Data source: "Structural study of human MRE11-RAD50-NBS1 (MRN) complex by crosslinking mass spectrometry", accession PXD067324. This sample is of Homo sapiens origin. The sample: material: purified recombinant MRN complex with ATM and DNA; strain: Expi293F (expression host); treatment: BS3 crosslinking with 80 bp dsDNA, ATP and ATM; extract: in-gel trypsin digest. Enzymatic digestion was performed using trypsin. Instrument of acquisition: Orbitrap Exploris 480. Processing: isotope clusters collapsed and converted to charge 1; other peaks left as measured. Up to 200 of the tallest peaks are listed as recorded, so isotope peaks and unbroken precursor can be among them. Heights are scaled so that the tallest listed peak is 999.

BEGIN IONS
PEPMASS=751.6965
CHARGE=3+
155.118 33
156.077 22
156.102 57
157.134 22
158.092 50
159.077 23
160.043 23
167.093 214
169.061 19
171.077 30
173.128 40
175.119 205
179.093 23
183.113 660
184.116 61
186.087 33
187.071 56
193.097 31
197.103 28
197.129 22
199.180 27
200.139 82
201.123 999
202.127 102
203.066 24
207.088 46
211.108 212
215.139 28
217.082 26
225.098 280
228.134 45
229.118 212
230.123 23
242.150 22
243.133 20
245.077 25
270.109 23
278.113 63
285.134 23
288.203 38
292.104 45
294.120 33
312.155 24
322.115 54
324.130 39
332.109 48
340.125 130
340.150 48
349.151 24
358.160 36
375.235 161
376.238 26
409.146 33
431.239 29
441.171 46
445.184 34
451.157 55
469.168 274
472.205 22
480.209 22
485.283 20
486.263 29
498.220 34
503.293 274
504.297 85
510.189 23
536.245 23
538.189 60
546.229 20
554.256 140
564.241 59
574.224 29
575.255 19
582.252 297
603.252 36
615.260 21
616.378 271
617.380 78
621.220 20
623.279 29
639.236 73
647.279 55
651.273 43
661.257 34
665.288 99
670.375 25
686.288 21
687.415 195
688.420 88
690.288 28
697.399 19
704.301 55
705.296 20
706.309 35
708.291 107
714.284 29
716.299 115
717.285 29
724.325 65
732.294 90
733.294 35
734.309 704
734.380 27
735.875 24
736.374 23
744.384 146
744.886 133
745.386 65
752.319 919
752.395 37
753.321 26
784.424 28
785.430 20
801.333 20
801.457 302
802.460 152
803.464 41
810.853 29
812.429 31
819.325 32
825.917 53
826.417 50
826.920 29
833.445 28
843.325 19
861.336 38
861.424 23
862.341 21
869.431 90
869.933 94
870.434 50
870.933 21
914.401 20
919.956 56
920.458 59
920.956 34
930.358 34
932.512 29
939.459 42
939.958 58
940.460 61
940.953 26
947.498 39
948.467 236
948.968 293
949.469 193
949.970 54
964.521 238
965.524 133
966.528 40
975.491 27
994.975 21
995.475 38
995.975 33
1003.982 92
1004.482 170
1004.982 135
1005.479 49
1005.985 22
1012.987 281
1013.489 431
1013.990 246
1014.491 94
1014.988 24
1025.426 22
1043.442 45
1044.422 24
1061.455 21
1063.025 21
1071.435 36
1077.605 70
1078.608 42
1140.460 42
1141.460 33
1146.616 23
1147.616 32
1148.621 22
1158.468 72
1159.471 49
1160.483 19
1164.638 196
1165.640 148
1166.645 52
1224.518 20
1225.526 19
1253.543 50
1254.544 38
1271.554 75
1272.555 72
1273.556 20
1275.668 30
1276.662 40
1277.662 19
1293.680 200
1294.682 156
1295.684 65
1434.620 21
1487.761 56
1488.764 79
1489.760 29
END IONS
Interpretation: EVEGTSYH[Carbamidomethyl]ESLYNALQSLR
Match probability: 90%
Modifications: carbamidomethylation on H8; Chemical formula: C97H149N27O35; Theoretical neutral mass: 2252.0709 Da; Error: -1.4 ppm; Share of listed intensity explained: 58%; Species: Homo sapiens; Order not shown by the fragments: E1-V2
Assignments: y1-17 158.092 | int. GT 159.077 | int. EG-18 169.061 | y1 175.119 | int. NA 186.087 | int. EG 187.071 | a2 201.123 | a2+i 202.127 | b2-18 211.108 | int. ES 217.082 | b2 229.118 | b2+i 230.123 | int. LQ 242.150 | int. YN 278.113 | y2 288.203 | int. H[Carbamidomethyl]E 324.130 | b3-18 340.150 | int. YNA 349.151 | b3 358.160 | y3 375.235 | y3+i 376.238 | int. SYH[Carbamidomethyl] 445.184 | y4-18 485.283 | y4-17 486.263 | b5-18 498.220 | y4 503.293 | y4+i 504.297 | int. TSYH[Carbamidomethyl] 546.229 | int. SYH[Carbamidomethyl]E 574.224 | y5 616.378 | y5+i 617.380 | y6 687.415 | y6+i 688.420 | y12-17^2 735.875 | y12-17^2+i 736.374 | y12^2 744.384 | y12^2+i 744.886 | y12^2+2i 745.386 | y7-17 784.424 | y7-17+i 785.430 | y7 801.457 | y7+i 802.460 | y7+2i 803.464 | y13^2 825.917 | y13^2+i 826.417 | y13^2+2i 826.920 | y14^2 869.431 | y14^2+i 869.933 | y14^2+2i 870.434 | y14^2+3i 870.933 | y15^2 919.956 | y15^2+i 920.458 | y15^2+2i 920.956 | y16-18^2 939.459 | y16-17^2 939.958 | y16-17^2+i 940.460 | y8-17 947.498 | y16^2 948.467 | y16^2+i 948.968 | y16^2+2i 949.469 | y16^2+3i 949.970 | y8 964.521 | y8+i 965.524 | y8+2i 966.528 | y17-18^2 1003.982 | y17-17^2 1004.482 | y17-17^2+i 1004.982 | y17-17^2+2i 1005.479 | y17-17^2+3i 1005.985 | y17^2 1012.987 | y17^2+i 1013.489 | y17^2+2i 1013.990 | y17^2+3i 1014.491 | b9-18 1071.435 | y9 1077.605 | y9+i 1078.608 | y10-17 1147.616 | y10-17+i 1148.621 | b10-18 1158.468 | b10-18+i 1159.471 | b10-18+2i 1160.483 | y10 1164.638 | y10+i 1165.640 | y10+2i 1166.645 | b11-18 1271.554 | b11-18+i 1272.555 | b11-18+2i 1273.556 | y11-18 1275.668 | y11-17 1276.662 | y11-17+i 1277.662 | y11 1293.680 | y11+i 1294.682 | y11+2i 1295.684 | b12-18 1434.620 | y12 1487.761 | y12+i 1488.764 | y12+2i 1489.760